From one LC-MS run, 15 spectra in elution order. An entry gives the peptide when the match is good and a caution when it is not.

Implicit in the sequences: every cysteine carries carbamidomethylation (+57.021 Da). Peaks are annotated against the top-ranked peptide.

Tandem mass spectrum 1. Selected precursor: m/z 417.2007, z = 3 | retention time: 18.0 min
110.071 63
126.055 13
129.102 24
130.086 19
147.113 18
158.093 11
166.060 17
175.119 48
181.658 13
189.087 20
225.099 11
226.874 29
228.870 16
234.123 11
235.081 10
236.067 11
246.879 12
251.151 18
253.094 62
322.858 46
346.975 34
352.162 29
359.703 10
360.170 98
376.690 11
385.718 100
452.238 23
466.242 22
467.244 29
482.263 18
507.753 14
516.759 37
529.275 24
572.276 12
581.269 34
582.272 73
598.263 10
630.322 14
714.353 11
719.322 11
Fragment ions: 175.119 = y1, 452.238 = y8 2+, 516.759 = y9 2+, 581.269 = y10 2+, 158.093 = y1-NH3, 714.353 = y6-NH3, 507.753 = y9-H2O 2+, 572.276 = y10-H2O 2+, 189.087 = a2
Possible identities:
1. SEETASERPSR via the M+1 peak - leaning
Precursor neutral mass: 1248.580 Da (M+1 peak)

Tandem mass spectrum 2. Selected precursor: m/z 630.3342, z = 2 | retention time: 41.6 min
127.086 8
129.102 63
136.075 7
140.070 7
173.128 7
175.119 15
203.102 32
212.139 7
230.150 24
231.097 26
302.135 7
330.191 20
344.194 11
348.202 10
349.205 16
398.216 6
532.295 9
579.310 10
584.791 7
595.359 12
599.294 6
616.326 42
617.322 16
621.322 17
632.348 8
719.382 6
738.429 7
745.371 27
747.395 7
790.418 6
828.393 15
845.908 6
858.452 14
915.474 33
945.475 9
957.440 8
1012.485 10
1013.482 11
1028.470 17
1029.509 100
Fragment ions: 175.119 = y1, 616.326 = y5, 745.371 = y6, 858.452 = y7, 915.474 = y8, 1029.509 = y9, 579.310 = y10 2+, 230.150 = b2, 344.194 = b3, 599.294 = y5-NH3, 1012.485 = y9-NH3, 212.139 = b2-H2O, 621.322 = precursor-NH3 2+, 1013.482 = y9-NH3 isotope
Possible identities:
1. TKNGIEPCIAR via the M+1 peak - confident
Share of listed intensity explained: 49% | Cleavages seen: 7 of 10 | From protein: Isocitrate lyase (icl, P9WKK7) | Protein's organism: Mycobacterium tuberculosis | Precursor neutral mass: 1258.654 Da (M+1 peak)

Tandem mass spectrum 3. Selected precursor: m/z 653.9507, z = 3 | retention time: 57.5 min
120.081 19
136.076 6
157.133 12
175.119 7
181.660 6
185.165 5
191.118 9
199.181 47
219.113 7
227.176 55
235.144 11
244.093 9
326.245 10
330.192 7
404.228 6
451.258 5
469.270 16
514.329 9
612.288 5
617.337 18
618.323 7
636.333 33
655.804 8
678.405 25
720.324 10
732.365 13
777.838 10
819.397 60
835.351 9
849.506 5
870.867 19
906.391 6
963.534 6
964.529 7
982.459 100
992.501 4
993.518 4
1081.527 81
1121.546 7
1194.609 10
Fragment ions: 175.119 = y1, 612.288 = y11 2+, 655.804 = y12 2+, 720.324 = y13 2+, 777.838 = y14 2+, 835.351 = y15 2+, 870.867 = y16 2+, 906.391 = y17 2+, 219.113 = b2, 191.118 = a2, 120.081 = immonium F
Possible identities:
1. FAADDESAASMATEACRR via the M+1 peak - fairly confident
Share of listed intensity explained: 16% | Cleavages seen: 8 of 17 | From protein: Mycobacterial beta-ketoacyl-[acyl-carrier-protein] synthase III (fabH, P9WNG3) | Protein's organism: Mycobacterium tuberculosis | Precursor neutral mass: 1958.830 Da (M+1 peak)

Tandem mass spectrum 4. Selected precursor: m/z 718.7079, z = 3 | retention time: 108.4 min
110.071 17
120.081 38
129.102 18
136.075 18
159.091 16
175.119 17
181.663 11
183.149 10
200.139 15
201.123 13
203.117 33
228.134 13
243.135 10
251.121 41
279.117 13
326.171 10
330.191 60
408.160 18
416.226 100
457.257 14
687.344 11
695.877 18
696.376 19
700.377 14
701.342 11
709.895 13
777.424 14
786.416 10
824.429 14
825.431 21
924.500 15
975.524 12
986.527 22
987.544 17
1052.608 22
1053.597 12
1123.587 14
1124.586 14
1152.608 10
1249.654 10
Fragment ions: 175.119 = y1, 416.226 = y4, 687.344 = y7, 786.416 = y8, 986.527 = y10, 1123.587 = y11, 695.877 = y14 2+, 279.117 = b2, 408.160 = b3, 251.121 = a2, 201.123 = int. SI, 243.135 = int. EL, 110.071 = immonium H, 120.081 = immonium F, 696.376 = y14 2+ isotope, 1124.586 = y11 isotope
Possible identities:
1. FMELLEPAVHSIVVGDPGSR via the M+1 peak - fairly confident
Share of listed intensity explained: 48% | Cleavages seen: 9 of 19 | From protein: Putative succinate-semialdehyde dehydrogenase [NADP(+)] 2 (aldC, O33340) | Protein's organism: Mycobacterium tuberculosis | Precursor neutral mass: 2153.102 Da (M+1 peak)

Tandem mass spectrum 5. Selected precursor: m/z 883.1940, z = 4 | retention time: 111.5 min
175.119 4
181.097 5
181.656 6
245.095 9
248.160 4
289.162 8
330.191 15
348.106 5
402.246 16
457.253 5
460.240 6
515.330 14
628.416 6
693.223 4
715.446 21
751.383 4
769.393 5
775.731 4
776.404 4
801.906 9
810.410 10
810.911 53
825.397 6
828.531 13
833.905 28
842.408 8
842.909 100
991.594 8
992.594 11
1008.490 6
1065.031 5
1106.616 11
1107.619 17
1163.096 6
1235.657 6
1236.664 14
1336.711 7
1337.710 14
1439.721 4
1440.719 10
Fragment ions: 248.160 = y2, 460.240 = y4, 810.410 = y14 2+, 1008.490 = y18 2+, 1065.031 = y19 2+, 1163.096 = y21 2+, 775.731 = y21 3+, 842.408 = y7-H2O, 810.911 = y14 2+ isotope
Possible identities:
1. DLGFSTAIGIGGDPVIGTTHIDAIEAFERDPDTK via the M+1 peak - tentative
Precursor neutral mass: 3528.747 Da (M+1 peak)

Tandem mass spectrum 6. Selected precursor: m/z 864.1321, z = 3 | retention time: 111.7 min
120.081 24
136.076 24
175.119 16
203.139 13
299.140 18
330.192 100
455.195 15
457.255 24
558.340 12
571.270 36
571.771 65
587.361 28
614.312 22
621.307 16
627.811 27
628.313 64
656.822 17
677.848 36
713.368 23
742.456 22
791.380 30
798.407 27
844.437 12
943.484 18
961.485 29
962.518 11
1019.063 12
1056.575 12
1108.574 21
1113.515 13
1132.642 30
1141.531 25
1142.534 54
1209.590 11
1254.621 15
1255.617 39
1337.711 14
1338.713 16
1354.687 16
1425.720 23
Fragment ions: 175.119 = y1, 558.340 = y5, 742.456 = y7, 1132.642 = y11, 844.437 = b7, 943.484 = b8, 1056.575 = b9, 1108.574 = b22 2+, 136.076 = immonium Y
Possible identities:
1. GYRPEQIVLAGDSAGGYLALALAQR via the M+1 peak - fairly confident
Share of listed intensity explained: 16% | Cleavages seen: 8 of 24 | From protein: Carboxylesterase/phospholipase LipF (lipF, O06350) | Protein's organism: Mycobacterium tuberculosis | Precursor neutral mass: 2589.374 Da (M+1 peak)

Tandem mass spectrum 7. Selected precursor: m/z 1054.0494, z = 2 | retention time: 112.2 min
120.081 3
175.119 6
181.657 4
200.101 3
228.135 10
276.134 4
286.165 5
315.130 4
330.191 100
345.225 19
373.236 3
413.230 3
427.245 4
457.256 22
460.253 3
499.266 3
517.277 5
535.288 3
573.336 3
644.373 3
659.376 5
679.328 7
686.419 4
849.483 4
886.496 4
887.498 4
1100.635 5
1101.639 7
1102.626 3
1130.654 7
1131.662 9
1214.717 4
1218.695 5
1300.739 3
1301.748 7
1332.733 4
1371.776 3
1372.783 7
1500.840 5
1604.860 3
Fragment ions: 175.119 = y1, 345.225 = y3, 460.253 = y4, 573.336 = y5, 686.419 = y6, 849.483 = y7, 1130.654 = y10, 228.135 = b2, 120.081 = immonium F, 1131.662 = y10 isotope
Possible identities:
1. VQFQSGGAN(deam)SPALYLLDGLR - leaning
2. VQFQSGGANSPALYLLDGLR via the M+1 peak - doubtful
The extra dalton could be deamidation or an isotope peak.
From protein: Diacylglycerol acyltransferase/mycolyltransferase Ag85A (fbpA, P9WQP3) | Protein's organism: Mycobacterium tuberculosis | Precursor neutral mass: 2106.084 Da

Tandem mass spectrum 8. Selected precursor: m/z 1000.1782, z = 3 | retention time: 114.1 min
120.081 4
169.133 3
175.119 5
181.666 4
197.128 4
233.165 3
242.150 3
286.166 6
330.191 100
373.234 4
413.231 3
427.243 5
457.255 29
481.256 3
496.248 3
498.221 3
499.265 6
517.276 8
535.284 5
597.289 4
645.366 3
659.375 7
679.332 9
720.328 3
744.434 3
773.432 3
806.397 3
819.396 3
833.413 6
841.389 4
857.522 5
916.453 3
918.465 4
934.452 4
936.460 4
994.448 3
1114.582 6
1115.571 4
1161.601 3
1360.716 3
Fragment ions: 175.119 = y1, 645.366 = y6, 744.434 = y7, 857.522 = y8, 242.150 = b3
Possible identities:
1. LAGLAEVIACSGDDPGTVDEAVLVSQLAAR via the M+1 peak - tentative
2. AVGIDLGTTNSVVSVLEGGDPVVVANSEGSR - doubtful
The evidence is split between these peptides.
Precursor neutral mass: 2997.513 Da (M+1 peak)

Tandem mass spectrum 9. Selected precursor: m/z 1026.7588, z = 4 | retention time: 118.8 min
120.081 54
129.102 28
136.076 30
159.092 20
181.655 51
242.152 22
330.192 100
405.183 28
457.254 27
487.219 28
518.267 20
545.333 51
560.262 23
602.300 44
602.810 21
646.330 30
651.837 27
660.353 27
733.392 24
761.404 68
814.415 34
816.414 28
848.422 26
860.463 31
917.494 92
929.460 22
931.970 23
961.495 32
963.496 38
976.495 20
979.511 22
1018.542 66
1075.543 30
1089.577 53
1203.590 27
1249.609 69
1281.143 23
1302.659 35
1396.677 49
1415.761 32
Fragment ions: 545.333 = y5, 660.353 = y6, 761.404 = y7, 860.463 = y8, 917.494 = y9, 1018.542 = y10, 1089.577 = y11, 1249.609 = y12, 1396.677 = y13, 733.392 = b7, 848.422 = b8, 961.495 = b9, 1075.543 = b10, 1203.590 = b11, 602.300 = b11 2+, 1302.659 = b12, 651.837 = b12 2+, 1415.761 = b13, 129.102 = y1-H2O, 979.511 = b18-NH3 2+, 120.081 = immonium F, 136.076 = immonium Y
Possible identities:
1. KALEAGYDLNQVLTTEDLVSGENVFFCATGVTDGDLLK via the M+1 peak - leaning
2. KALEAGYDLNQVLTTEDLVSGEN(deam)VFFCATGVTDGDLLK - doubtful
The extra dalton could be deamidation or an isotope peak.
From protein: Fructose-1,6-bisphosphatase class 2 (glpX, P9WN21) | Protein's organism: Mycobacterium tuberculosis | Precursor neutral mass: 4103.006 Da (M+1 peak)

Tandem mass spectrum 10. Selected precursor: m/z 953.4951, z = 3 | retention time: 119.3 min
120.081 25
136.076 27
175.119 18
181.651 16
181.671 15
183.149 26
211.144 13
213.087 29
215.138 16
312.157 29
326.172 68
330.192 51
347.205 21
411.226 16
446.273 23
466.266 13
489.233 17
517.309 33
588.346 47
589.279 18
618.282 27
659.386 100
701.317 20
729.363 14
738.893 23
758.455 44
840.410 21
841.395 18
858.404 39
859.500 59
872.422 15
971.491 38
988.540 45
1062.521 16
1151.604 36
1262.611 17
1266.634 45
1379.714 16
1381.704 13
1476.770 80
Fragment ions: 175.119 = y1, 347.205 = y3, 446.273 = y4, 517.309 = y5, 588.346 = y6, 659.386 = y7, 330.192 = y7 2+, 758.455 = y8, 859.500 = y9, 988.540 = y10, 1151.604 = y11, 1266.634 = y12, 1379.714 = y13, 1476.770 = y14, 738.893 = y14 2+, 729.363 = b7, 858.404 = b8, 971.491 = b9, 1381.704 = b13, 466.266 = b5-H2O, 215.138 = a2, 183.149 = int. LP-CO, 211.144 = int. LP, 213.087 = int. PD, 312.157 = int. PDV, 326.172 = int. LPD, 411.226 = int. PDVV, 489.233 = int. PLDY, 618.282 = int. PLDYE, 136.076 = immonium Y
Possible identities:
1. ELVAAMNELPDVVPLDYETVAAAVTAR via the M+1 peak - confident
Share of listed intensity explained: 85% | Cleavages seen: 16 of 26 | From protein: KsdD-like steroid dehydrogenase Rv0785 (Rv0785, P71838) | Protein's organism: Mycobacterium tuberculosis | Precursor neutral mass: 2857.463 Da (M+1 peak)

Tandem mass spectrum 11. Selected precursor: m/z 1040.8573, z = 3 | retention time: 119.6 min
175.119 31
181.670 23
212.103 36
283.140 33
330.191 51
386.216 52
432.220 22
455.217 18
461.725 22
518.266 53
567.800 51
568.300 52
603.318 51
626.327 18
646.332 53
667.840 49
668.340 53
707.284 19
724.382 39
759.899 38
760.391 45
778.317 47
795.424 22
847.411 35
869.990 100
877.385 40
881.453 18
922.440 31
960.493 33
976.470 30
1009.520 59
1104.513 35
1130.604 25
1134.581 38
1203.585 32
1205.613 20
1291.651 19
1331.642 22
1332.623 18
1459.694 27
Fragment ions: 175.119 = y1, 432.220 = y4, 707.284 = y6, 778.317 = y7, 877.385 = y8, 1104.513 = y10, 1203.585 = y11, 1331.642 = y12, 1459.694 = y14, 922.440 = b10, 461.725 = b10 2+, 518.266 = b11 2+, 1134.581 = b12, 567.800 = b12 2+, 1205.613 = b13, 603.318 = b13 2+, 667.840 = b14 2+, 724.382 = b15 2+, 759.899 = b16 2+, 795.424 = b17 2+, 568.300 = b12 2+ isotope, 668.340 = b14 2+ isotope
Possible identities:
1. RGPDAPGAAELVAELAAAGAQVQVVACDAADR via the M+1 peak - confident
Share of listed intensity explained: 54% | Cleavages seen: 17 of 31 | From protein: Mycoketide-CoA synthase (pks12, I6XD69) | Protein's organism: Mycobacterium tuberculosis | Precursor neutral mass: 3119.550 Da (M+1 peak)

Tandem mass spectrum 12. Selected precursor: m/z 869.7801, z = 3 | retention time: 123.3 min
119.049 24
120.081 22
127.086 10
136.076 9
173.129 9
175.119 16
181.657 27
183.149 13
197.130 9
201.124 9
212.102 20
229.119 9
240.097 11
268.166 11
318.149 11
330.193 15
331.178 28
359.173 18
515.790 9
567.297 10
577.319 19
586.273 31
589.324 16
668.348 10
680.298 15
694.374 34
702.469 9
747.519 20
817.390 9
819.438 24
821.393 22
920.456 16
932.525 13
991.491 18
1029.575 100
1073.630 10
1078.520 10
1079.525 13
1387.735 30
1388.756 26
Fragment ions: 175.119 = y1, 577.319 = y5, 819.438 = y7, 932.525 = y8, 1029.575 = y9, 1387.735 = y13, 694.374 = y13 2+, 318.149 = b3, 821.393 = b8, 920.456 = b9, 991.491 = b10, 201.124 = int. ID-CO, 212.102 = int. PGG, 229.119 = int. ID, 268.166 = int. VAP, 359.173 = int. PGGF, 120.081 = immonium F
Possible identities:
1. M(ox)GIIDFGAVAPMPGGFPIELGMTIR via the M+1 peak - fairly confident
Share of listed intensity explained: 53% | Cleavages seen: 10 of 24 | From protein: Probable conserved ATP-binding protein ABC transporter (Rv3197, O53343) | Protein's organism: Mycobacterium tuberculosis | Precursor neutral mass: 2606.318 Da (M+1 peak)

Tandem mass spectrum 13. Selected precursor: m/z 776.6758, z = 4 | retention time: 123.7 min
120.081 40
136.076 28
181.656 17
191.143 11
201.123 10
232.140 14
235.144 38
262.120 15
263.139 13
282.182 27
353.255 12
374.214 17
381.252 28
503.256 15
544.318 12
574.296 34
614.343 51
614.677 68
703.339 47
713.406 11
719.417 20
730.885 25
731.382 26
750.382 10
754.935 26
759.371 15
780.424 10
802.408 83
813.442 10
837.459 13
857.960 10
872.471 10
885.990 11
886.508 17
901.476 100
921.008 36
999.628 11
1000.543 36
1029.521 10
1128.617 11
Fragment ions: 232.140 = y2, 374.214 = y4, 503.256 = y5, 574.296 = y6, 703.339 = y7, 802.408 = y8, 901.476 = y9, 1000.543 = y10, 730.885 = y15 2+, 263.139 = b2, 544.318 = b5, 885.990 = b18 2+, 235.144 = a2, 201.123 = int. LS, 262.120 = int. FN, 282.182 = int. PAL, 381.252 = int. PALV, 120.081 = immonium F, 136.076 = immonium Y, 731.382 = y15 2+ isotope
Possible identities:
1. VYPALVPLSHPLAAVNGAFNAVVVEAEAAGR via the M+1 peak - fairly confident
Share of listed intensity explained: 62% | Cleavages seen: 12 of 30 | From protein: Homoserine dehydrogenase (hom, P9WPX1) | Protein's organism: Mycobacterium tuberculosis | Precursor neutral mass: 3102.674 Da (M+1 peak)

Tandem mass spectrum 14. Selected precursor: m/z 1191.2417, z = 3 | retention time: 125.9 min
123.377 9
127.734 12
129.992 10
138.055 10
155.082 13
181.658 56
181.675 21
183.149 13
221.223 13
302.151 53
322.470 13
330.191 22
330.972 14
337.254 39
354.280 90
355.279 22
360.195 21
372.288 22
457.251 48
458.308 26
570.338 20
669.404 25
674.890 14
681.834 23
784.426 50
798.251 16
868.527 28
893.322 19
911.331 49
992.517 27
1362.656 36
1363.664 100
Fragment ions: 458.308 = y4, 992.517 = y8, 1362.656 = y12, 681.834 = y12 2+, 798.251 = b6, 911.331 = b7, 893.322 = b7-H2O, 302.151 = int. PGF, 360.195 = int. IVM(ox), 1363.664 = y12 isotope
Possible identities:
1. TCDCFNIPIVM(ox)LVDVPGFLPGTDQEYNGIIR via the M+2 peak - tentative
Precursor neutral mass: 3570.703 Da (M+2 peak)

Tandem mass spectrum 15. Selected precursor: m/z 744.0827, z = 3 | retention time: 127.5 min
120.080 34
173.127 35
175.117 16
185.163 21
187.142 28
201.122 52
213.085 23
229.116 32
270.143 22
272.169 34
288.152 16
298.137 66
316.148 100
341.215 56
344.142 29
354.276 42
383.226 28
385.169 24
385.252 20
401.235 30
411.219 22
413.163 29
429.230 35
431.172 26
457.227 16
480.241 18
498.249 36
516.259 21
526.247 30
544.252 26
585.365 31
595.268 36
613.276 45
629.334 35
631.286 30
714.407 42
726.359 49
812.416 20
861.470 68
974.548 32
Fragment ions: none
Possible identities: no peptide assigned
Precursor neutral mass: 2229.226 Da

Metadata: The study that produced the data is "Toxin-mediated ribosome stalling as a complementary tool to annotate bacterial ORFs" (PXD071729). This one is from Mycobacterium tuberculosis H37Rv. Enzyme: trypsin. Instrument used: Orbitrap Eclipse.